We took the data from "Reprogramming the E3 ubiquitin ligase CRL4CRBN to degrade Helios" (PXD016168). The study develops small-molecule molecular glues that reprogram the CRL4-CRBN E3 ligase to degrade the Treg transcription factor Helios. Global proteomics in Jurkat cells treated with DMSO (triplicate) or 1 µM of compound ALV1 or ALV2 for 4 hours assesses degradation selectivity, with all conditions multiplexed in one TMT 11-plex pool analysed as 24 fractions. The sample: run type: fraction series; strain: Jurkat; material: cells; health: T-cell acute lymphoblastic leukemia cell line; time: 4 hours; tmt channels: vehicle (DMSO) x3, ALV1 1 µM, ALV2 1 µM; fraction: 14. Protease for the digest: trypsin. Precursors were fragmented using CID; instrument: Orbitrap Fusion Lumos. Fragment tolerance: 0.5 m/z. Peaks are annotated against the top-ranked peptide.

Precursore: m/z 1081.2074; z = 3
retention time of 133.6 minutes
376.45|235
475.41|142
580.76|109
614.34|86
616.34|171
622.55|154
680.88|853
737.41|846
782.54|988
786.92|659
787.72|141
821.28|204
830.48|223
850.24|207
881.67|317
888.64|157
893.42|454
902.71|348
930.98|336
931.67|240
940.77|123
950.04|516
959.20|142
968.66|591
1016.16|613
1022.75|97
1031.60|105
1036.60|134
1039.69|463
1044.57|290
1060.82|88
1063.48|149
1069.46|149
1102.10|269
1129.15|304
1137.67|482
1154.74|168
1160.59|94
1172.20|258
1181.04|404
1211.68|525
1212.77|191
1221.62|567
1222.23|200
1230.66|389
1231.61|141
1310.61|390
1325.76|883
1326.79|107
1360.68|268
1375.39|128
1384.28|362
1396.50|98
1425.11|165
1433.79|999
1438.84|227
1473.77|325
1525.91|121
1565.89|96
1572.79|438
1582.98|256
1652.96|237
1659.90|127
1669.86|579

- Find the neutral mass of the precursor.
  Result 3240.600 Da; calc: (m/z − 1.00728) × 3.

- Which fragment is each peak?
  376.45 = y1, 475.41 = y2, 622.55 = y3, 782.54 = y4, 881.67 = y5, 968.66 = y6, 1039.69 = y7, 1154.74 = y8, 1211.68 = y9, 1325.76 = y10, 1438.84 = y11, 1525.91 = y12, 1582.98 = y13, 1669.86 = y14, 1031.60 = b8, 1160.59 = b9, 580.76 = b9++, 616.34 = b10++, 1360.68 = b11, 680.88 = b11++, 1473.77 = b12, 737.41 = b12++, 1572.79 = b13, 786.92 = b13++, 1659.90 = b14, 830.48 = b14++, 902.71 = b16++, 959.20 = b17++, 1016.16 = b18++, 1044.57 = b19++, 1102.10 = b20++, 1137.67 = b21++, 1181.04 = b22++, 1230.66 = b23++, 1310.61 = b24++, 1384.28 = b25++, 1433.79 = b26++, 1565.89 = y13-NH3, 950.04 = b17-H2O++, 1172.20 = b22-H2O++, 1221.62 = b23-H2O++, 1375.39 = b25-H2O++, 1212.77 = y9 iso1, 1326.79 = y10 iso1

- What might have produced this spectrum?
  1) (tmt)-SHTSSNSTEAELVSGSLNGDASVC(cam)FVK(tmt)	0.99

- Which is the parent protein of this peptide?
  F-BAR and double SH3 domains protein 2 (FCHSD2, O94868), residues 547 to 573.